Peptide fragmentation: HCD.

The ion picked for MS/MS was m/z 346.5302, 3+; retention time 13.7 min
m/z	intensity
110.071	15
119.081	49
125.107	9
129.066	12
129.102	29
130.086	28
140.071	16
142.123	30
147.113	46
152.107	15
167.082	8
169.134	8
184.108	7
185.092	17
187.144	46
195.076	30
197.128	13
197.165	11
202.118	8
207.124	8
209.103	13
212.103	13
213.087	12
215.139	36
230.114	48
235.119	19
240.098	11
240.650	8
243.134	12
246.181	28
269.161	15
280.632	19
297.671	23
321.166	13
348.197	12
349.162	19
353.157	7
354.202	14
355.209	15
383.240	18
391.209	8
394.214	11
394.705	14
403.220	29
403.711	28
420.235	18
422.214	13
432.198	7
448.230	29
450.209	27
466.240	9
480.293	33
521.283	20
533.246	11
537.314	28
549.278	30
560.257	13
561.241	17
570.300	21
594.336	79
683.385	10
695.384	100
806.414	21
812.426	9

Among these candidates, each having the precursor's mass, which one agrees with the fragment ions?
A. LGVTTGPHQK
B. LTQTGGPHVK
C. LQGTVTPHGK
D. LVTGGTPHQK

(B)
Ion matches (b and y): 1 for A, 12 for B, 1 for C and 1 for D.

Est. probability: 0.99
Peak assignments: 110.071 = imm(H), 129.102 = y1-H2O, 130.086 = y1-NH3, 147.113 = y1, 187.144 = a2, 197.128 = b2-H2O, 202.118 = int TQ-CO, 207.124 = int PH-CO, 212.103 = int GGP, 215.139 = b2, 230.114 = int TQ, 235.119 = int PH, 240.650 = y4 2+, 246.181 = y2, 269.161 = y5 2+, 297.671 = y6 2+, 348.197 = y7 2+, 349.162 = int GGPH, 383.240 = y3, 391.209 = int GPHV, 403.220 = y8-H2O 2+, 403.711 = y8-NH3 2+, 480.293 = y4, 537.314 = y5, 594.336 = y6, 695.384 = y7, 806.414 = y8-NH3